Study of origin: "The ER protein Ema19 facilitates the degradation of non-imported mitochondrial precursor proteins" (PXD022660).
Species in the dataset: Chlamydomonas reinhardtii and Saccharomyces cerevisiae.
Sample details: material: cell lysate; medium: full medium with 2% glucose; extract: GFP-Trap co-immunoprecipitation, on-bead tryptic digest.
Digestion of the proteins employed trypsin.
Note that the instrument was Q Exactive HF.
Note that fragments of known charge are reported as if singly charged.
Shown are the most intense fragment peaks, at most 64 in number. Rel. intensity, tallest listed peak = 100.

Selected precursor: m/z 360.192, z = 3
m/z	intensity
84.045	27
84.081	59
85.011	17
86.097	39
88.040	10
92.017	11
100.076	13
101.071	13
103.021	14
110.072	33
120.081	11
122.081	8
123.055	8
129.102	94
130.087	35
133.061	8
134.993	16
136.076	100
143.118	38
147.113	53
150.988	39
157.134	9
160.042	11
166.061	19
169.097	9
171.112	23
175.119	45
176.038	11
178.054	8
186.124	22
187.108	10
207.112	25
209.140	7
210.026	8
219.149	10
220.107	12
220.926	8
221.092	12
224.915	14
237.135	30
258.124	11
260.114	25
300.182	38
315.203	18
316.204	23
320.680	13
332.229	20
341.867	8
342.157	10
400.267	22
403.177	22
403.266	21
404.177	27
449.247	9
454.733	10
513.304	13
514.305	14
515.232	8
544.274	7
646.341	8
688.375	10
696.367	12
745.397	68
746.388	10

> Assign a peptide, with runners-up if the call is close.
VAYGSSNPKR (confident)

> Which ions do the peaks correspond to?
imm. Y	136.08
y7	745.40
imm. K-17	84.08
y1	175.12
a2	143.12
b2	171.11
y3	400.27
y4	514.31
y6	688.38
y8^2+	454.73

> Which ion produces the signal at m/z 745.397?
m/z 745.397 is due to y7, that is, the last 7 residues (GSSNPKR), charge 1+.

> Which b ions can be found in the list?
b2.

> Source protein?
Acetyl-CoA carboxylase (ACC1, Q00955, Saccharomyces cerevisiae), residues 1055 to 1064.